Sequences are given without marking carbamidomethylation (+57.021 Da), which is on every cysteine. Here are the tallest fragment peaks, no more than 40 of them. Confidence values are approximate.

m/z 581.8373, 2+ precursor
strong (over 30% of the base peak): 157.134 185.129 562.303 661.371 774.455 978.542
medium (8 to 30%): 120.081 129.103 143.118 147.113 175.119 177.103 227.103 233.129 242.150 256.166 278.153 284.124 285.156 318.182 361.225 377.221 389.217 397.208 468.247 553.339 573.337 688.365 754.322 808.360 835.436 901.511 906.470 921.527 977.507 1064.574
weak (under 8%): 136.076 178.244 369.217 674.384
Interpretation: ALGFLVGQVMK (confidence 99%)
Chemical formula: C54H91N13O13S | Calculated mass: 1161.6580 Da | Precursor error: +1.8 ppm | Intensity explained: 68% | Neutral mass: 1161.660 Da | Order taken from the database: A1-L2, G7-Q8
Peak annotations: 120.081 (imm F); 129.103 (y1-H2O); 147.113 (y1); 157.134 (a2); 185.129 (b2); 242.150 (b3); 278.153 (y2); 285.156 (int(VGQ)); 318.182 (int(LGF)); 361.225 (a4); 377.221 (y3); 389.217 (b4); 562.303 (y5); 661.371 (y6); 774.455 (y7); 921.527 (y8); 978.542 (y9)

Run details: Species of origin: Moorella thermoacetica ATCC 39073. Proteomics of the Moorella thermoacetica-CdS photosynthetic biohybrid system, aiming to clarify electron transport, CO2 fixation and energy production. Proteins extracted with 1% SDS and 8 M urea, sonicated, trypsin digested, C18 spin column cleanup; EASY-nano-LC 1200 coupled to Orbitrap Fusion Lumos, DDA, label-free. The sample: strain: ATCC 39073. The digesting enzyme was trypsin. Fragmentation: HCD; instrument: Orbitrap Fusion Lumos.